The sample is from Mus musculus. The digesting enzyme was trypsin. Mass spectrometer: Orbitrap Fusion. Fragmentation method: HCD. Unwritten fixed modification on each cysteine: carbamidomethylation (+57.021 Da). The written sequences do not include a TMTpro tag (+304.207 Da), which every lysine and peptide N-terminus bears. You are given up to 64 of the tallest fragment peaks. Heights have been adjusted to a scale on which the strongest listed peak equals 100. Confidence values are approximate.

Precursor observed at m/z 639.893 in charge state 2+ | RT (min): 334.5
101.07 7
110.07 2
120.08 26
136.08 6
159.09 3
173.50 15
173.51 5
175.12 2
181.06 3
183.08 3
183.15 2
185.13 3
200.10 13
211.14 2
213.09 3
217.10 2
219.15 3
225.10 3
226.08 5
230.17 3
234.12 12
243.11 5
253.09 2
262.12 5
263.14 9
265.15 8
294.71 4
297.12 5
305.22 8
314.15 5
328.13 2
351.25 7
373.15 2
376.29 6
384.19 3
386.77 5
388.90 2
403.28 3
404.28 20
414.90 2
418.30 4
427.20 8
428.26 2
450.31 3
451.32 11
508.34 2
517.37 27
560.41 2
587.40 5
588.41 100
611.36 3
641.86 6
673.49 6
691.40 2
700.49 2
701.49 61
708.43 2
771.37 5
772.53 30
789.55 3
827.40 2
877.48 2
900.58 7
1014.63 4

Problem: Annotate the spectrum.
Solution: {"265.15": "y2 +FV", "404.28": "b1 +V", "517.37": "b2 +L", "588.41": "b3 +A", "701.49": "b4 +I", "772.53": "b5 +A", "900.58": "b6 +Q", "1014.63": "b7 +N", "376.29": "a1", "560.41": "a3", "673.49": "a4", "185.13": "internal-LA", "200.10": "internal-AQ", "234.12": "internal-NF-CO", "243.11": "internal-QN", "262.12": "internal-NF", "314.15": "internal-AQN", "101.07": "imm. Q", "120.08": "imm. F", "305.22": "whole tag"}

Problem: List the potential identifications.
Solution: {"VLAIAQNFV": "99%"}

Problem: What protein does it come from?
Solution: Large ribosomal subunit protein uL14m (Mrpl14, Q9D1I6), residues 137 to 145.

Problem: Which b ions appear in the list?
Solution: b1, b2, b3, b4, b5, b6 and b7.

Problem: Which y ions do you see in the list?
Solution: y2.

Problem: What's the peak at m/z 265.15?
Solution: The ion y2 accounts for m/z 265.15: the last 2 residues (FV), charge 1+.